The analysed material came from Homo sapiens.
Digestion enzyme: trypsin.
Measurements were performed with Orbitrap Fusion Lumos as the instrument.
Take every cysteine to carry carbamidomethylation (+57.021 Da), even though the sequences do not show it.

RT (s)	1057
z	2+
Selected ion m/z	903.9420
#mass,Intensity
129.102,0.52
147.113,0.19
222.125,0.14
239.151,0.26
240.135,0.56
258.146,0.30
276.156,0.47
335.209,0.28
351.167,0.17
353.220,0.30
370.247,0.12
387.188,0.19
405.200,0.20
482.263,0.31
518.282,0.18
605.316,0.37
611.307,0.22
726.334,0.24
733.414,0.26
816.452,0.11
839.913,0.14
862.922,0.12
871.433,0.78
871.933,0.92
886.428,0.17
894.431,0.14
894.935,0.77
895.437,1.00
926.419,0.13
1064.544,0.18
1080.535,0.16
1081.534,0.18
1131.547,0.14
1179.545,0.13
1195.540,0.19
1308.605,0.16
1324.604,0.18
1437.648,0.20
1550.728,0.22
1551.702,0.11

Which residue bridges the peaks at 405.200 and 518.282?
The step is 113.082; leucine or isoleucine (L/I) has residue mass 113.084 and matches it.

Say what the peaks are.
147.113  y1
276.156  y2
405.200  y3
518.282  y4
605.316  y5
733.414  y6
1064.544  y9
1179.545  y10
1308.605  y11
1437.648  y12
1550.728  y13
839.913  y14^2
370.247  b3
129.102  y1-18
258.146  y2-18
387.188  y3-18
239.151  b2-18
240.135  b2-17
353.220  b3-17
482.263  b4-17
611.307  b5-17
726.334  b6-17
926.419  b8-17
894.935  p-18^2
895.437  p-17^2

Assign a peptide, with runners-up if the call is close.
QKLEEDAEMKSLEEK
Certainty: 0.99